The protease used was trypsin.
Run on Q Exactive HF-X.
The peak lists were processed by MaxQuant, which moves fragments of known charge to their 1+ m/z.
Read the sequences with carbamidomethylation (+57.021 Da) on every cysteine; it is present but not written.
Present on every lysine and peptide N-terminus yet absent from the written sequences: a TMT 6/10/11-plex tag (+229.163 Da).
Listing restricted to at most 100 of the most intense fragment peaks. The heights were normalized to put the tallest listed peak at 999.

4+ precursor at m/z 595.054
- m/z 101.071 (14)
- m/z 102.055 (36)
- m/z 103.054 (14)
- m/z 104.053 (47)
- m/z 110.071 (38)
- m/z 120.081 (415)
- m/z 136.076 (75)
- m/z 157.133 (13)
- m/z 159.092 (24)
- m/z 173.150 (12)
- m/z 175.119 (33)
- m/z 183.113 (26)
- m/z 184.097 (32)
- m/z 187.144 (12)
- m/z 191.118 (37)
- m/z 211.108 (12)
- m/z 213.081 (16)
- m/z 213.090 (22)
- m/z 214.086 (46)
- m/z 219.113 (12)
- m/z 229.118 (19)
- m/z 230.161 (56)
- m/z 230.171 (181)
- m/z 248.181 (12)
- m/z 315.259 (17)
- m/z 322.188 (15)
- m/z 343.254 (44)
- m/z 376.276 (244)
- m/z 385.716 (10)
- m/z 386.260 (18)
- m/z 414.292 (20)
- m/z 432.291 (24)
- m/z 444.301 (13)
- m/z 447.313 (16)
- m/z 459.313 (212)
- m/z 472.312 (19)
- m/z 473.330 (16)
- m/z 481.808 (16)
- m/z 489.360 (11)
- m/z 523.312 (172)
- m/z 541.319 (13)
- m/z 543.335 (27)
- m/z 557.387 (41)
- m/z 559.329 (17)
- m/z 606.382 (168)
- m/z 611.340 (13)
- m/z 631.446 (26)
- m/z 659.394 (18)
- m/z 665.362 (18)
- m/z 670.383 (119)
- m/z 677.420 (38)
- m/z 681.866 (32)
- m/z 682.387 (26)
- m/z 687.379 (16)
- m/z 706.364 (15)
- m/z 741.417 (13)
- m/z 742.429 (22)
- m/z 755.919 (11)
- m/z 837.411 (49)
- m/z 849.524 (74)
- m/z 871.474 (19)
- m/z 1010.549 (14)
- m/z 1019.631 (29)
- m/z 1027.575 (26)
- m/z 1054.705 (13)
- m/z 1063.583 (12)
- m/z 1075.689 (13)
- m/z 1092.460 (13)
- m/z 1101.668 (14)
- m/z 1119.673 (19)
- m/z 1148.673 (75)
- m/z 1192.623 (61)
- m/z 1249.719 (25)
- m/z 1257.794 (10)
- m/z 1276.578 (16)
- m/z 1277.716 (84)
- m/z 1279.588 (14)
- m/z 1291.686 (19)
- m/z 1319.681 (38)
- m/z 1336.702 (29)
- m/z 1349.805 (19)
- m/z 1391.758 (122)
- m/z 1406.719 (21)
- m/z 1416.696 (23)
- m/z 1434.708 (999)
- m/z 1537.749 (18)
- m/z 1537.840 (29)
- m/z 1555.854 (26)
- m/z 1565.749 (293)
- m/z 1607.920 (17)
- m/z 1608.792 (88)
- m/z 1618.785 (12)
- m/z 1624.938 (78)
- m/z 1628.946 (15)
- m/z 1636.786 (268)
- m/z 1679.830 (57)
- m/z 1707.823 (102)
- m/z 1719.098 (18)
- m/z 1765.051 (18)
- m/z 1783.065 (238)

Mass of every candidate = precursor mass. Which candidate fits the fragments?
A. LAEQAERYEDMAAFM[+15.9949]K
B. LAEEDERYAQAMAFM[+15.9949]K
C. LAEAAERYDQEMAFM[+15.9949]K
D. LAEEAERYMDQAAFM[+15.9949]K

A, that is, LAEQAERYEDMAAFM[+15.9949]K. Ion types: b and y; matched: 15 for A, 10 for B, 9 for C and 10 for D.

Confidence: 99%
Peak assignments:
101.071 → imm. Q
102.055 → imm. E
104.053 → imm. M
120.081 → imm. F
136.076 → imm. Y
191.118 → AF-CO internal
219.113 → AF internal
230.171 → cleaved tag
315.259 → a1
343.254 → b1
376.276 → y1
414.292 → b2
459.313 → y2-CH4SO
523.312 → y2
543.335 → b3
606.382 → y3-CH4SO
670.383 → y3
677.420 → y4-CH4SO
741.417 → y4
742.429 → b5
871.474 → b6
1010.549 → b7-NH3
1027.575 → b7
1291.686 → a9
1319.681 → b9
1406.719 → a10
1416.696 → b10-H2O
1434.708 → b10
1537.749 → a11
1565.749 → b11
1608.792 → a12
1618.785 → b12-H2O
1636.786 → b12
1679.830 → a13
1707.823 → b13